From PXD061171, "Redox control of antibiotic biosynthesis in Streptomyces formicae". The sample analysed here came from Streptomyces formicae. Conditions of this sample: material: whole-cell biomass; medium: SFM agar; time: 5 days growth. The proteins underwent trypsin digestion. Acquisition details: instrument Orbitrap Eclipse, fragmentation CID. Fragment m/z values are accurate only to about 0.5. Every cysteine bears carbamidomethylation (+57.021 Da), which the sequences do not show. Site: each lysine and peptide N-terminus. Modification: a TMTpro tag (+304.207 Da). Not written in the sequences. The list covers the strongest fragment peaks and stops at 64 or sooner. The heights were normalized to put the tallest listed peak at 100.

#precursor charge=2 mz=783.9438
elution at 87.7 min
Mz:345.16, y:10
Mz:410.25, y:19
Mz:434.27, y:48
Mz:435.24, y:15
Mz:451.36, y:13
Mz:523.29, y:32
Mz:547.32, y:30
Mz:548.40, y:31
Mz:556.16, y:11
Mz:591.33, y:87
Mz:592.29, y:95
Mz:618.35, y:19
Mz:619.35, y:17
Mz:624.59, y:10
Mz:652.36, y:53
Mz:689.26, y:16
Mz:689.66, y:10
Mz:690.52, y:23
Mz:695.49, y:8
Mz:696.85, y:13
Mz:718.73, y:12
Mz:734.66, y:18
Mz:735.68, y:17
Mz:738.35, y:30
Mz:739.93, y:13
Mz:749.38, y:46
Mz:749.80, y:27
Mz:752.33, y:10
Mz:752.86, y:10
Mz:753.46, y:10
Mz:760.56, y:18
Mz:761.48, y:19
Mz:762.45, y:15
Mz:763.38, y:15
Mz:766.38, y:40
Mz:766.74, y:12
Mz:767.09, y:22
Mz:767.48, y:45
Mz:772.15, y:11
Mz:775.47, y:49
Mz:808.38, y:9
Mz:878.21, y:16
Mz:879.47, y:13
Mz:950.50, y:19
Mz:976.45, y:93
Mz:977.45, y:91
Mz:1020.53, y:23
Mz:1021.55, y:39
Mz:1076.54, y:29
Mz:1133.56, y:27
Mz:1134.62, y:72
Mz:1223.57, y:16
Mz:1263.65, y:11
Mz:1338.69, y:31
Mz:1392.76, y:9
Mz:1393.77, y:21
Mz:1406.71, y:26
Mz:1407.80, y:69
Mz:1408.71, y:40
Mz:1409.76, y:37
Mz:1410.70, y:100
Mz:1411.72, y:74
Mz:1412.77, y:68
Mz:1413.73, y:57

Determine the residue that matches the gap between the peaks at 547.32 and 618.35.
With a residue mass of 71.04, alanine (A) matches the gap of 71.03.

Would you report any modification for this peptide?
No, none to report.

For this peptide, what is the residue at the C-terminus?
Arginine, i.e. R.

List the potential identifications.
ELAAATDVFGLR
Match probability: 99%

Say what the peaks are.
b7+ (976.45), y5+ (591.33), b1+ (434.27), b2+ (547.32), y11+ (1133.56), y10+ (1020.53), b3+ (618.35), b5+ (760.56), b4+ (689.26), y8+ (878.21), b1+ 13C (435.24), y3+ (345.16), b11+ (1392.76)